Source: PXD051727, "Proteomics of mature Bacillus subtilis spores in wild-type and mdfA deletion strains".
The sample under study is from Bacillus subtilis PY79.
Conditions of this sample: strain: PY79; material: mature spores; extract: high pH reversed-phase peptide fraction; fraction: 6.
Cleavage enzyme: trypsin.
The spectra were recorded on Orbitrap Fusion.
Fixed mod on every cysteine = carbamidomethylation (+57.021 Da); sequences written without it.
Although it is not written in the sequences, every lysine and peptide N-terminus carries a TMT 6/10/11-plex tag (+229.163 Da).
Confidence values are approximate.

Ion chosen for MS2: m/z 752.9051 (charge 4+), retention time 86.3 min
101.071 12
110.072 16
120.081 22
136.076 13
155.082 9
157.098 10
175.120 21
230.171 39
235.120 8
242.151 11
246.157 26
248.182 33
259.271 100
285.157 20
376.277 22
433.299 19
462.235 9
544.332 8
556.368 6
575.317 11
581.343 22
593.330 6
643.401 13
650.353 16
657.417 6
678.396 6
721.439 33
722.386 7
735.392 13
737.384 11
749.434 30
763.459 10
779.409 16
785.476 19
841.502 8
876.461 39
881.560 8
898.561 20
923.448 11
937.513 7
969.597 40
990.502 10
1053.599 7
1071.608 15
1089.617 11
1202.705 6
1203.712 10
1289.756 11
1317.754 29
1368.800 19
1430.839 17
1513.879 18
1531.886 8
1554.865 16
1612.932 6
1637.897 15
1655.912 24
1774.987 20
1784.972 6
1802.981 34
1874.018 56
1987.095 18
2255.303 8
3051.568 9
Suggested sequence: GVSFDLYKGETFAIVGESGCGK (confidence 0.99)
Modified residues: only the fixed ones
Elemental formula: C127[13C]12H217N28[15N]3O40S
Calculated monoisotopic mass: 3007.5933 Da
Error: -0.7 ppm
Explained intensity: 34%
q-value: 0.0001
Organism: Bacillus subtilis
Neutral mass: 3007.591 Da
Ions assigned:
376.277 y1
433.299 y2
593.330 y3
650.353 y4
737.384 y5
923.448 y7
735.392 b5
1368.800 b8
1554.865 b10
1655.912 b11
1802.981 b12
1874.018 b13
937.513 b13²⁺
1987.095 b14
1637.897 b11-H2O
1784.972 b12-H2O
1774.987 a12
120.081 imm F
136.076 imm Y
230.171 cleaved tag
Probably co-isolated: NISIQLAPHNITVNCLNPGFIATDR (4+), giving y1 175.120, y4 462.235, b3 544.332, y5 575.317, b4 657.417, y6 722.386, y7 779.409, b5 785.476, y8 876.461, b6 898.561, b7 969.597, y9 990.502, b9 1203.712, b10 1317.754, b11 1430.839, b12 1531.886